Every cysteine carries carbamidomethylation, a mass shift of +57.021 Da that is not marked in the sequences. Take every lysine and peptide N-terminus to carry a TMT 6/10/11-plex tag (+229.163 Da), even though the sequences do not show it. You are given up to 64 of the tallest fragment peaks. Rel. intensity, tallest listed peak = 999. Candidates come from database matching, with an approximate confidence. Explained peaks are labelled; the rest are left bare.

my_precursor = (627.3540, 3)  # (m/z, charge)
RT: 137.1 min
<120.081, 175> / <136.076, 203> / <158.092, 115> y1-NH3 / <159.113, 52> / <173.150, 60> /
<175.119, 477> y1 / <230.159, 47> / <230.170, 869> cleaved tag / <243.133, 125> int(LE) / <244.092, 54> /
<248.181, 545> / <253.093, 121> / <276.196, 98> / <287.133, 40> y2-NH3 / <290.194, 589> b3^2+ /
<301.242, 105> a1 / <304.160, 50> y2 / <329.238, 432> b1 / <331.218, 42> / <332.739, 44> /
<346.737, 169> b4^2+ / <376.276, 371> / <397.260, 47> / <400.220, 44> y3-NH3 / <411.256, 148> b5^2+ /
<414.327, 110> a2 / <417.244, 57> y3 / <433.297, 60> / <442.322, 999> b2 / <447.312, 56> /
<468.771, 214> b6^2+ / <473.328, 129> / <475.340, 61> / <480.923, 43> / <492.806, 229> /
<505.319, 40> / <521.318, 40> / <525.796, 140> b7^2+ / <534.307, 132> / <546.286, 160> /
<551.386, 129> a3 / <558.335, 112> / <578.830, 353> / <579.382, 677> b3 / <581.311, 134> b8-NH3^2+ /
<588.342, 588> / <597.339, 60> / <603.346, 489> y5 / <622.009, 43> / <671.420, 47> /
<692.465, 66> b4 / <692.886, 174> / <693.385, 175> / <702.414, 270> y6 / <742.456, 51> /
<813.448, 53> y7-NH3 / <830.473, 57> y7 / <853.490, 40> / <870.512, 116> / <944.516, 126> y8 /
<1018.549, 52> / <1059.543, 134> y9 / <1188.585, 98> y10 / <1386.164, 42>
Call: VLHLEDNQVSVIER
Posterior probability: 99%
Could also be: n/a
Monoisotopic mass: 1879.0366 Da
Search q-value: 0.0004
Precursor neutral mass: 1879.040 Da

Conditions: The sample is from Homo sapiens. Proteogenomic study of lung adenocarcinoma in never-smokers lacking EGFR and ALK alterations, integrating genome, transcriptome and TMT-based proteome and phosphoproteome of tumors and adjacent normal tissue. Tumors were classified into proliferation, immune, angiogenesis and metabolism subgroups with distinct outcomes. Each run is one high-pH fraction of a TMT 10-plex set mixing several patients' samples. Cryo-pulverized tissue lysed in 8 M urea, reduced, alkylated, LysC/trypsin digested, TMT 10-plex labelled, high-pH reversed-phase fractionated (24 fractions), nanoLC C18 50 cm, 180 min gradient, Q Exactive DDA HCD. Sample details: material: lung tissue; clinical group: never-smoker lung adenocarcinoma without EGFR or ALK alteration; extract: tryptic peptides, high-pH reversed-phase fraction, global proteome; fraction: 11. Proteins were cut into peptides with trypsin. Peptides were fragmented with HCD and the spectra were recorded on Q Exactive.